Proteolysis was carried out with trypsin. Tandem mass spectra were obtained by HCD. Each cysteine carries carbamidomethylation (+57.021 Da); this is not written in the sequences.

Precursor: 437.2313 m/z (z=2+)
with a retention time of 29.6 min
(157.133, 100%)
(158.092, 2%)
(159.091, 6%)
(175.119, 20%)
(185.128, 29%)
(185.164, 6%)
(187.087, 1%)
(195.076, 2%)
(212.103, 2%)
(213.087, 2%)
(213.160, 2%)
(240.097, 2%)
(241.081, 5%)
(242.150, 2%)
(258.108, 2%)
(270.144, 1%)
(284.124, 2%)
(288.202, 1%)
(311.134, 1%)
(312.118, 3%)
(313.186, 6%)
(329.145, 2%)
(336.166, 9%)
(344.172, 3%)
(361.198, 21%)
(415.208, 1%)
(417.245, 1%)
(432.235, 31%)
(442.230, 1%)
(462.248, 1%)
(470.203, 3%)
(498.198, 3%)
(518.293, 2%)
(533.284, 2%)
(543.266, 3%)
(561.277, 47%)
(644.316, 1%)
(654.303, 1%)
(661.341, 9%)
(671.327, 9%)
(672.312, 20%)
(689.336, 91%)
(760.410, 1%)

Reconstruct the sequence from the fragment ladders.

The precursor appears at m/z 437.2313 with charge 2+; its neutral mass is 872.448 Da.

y ladder from the C-terminus, baseline water + proton = 19.018:
y1 175.119: +156.101 = R
y2 361.198: +186.079 = W
y3 432.235: +71.037 = A
y4 561.277: +129.042 = E
y5 689.336: +128.059 = Q
Between the last y ion and the whole peptide (MH+): 184.12 = tentatively A + L/I, order unknown

The b-ion series, read from the N-terminus, with a start of 1.007 (one proton):
b2 185.128: +184.121 = tentatively A + L/I, order unknown
b3 313.186: +128.058 = Q
b4 442.230: +129.044 = E
MH+ less water exceeds the last b ion by 413.21, corresponding to an unassigned stretch

The steps fix [gap 184.121]QEAWR, where a mass stands for residues that they leave open.

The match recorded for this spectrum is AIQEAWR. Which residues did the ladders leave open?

The gap of 184.121 is AI, calculated 184.121.
The whole peptide comes to 872.450 Da, against 872.448 measured.

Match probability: 0.99
Peak assignments:
  157.133 a2
  689.336 y5
  561.277 y4
  432.235 y3
  185.128 b2
  361.198 y2
  175.119 y1
  672.312 y5-NH3
  671.327 y5-H2O
  336.166 y5-H2O++
  159.091 W immonium
  313.186 b3
  543.266 y4-H2O
  344.172 y2-NH3
  258.108 internal QE
  158.092 y1-NH3
  242.150 internal IQ
  240.097 internal QE-H2O
  329.145 internal QEA
  442.230 b4
  311.134 internal QEA-H2O
  415.208 y3-NH3
Another precursor seems to contribute: IVQATWR (2+, m/z 437.25): b2 213.160, y3 462.248, y4 533.284, y5 661.341, y6 760.410